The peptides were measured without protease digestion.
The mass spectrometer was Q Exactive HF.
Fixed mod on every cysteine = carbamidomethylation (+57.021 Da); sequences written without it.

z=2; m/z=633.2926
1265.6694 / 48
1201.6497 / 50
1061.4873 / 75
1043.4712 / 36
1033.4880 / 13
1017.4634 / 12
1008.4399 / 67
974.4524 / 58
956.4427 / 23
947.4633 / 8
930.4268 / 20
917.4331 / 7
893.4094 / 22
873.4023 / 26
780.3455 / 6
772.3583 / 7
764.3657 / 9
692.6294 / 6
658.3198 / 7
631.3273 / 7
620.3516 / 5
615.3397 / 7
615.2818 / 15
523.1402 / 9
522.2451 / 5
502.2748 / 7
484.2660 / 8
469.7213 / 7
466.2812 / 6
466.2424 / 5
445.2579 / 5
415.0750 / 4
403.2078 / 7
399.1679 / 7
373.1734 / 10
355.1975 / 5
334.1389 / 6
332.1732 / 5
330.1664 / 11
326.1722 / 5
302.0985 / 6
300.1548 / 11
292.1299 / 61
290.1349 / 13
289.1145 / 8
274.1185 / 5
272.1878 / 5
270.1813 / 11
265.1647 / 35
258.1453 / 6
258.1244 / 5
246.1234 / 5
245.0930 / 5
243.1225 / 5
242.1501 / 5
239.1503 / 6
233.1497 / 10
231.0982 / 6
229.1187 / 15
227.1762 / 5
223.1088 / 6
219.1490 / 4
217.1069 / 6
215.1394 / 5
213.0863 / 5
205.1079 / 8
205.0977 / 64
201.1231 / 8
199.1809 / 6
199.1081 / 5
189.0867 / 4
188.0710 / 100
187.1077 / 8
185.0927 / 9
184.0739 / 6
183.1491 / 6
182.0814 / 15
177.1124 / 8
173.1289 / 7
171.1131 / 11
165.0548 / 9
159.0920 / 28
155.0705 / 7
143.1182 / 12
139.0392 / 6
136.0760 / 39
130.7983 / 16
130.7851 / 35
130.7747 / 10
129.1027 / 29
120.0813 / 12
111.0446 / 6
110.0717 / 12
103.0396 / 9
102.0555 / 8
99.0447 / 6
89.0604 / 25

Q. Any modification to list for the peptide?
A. No reportable modification.

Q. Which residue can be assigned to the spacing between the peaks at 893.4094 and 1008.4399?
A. The match is aspartate (D): gap 115.0305, residue mass 115.0269.

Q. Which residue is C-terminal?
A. W = tryptophan.

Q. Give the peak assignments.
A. 102.0555 [immonium E] | 159.0920 [immonium W] | 205.0977 [y1] | 258.1453 [b3] | 274.1185 [y2-H2O] | 290.1349 [internal TTS] | 292.1299 [y2] | 373.1734 [b4] | 522.2451 [b11-H2O++] | 658.3198 [b6] | 764.3657 [y7] | 772.3583 [b8] | 873.4023 [b9] | 893.4094 [y8] | 956.4427 [b10-H2O] | 974.4524 [b10] | 1008.4399 [y9] | 1033.4880 [a11] | 1043.4712 [b11-H2O] | 1061.4873 [b11]

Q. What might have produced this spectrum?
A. SGIDERGGTTSW
How sure: confident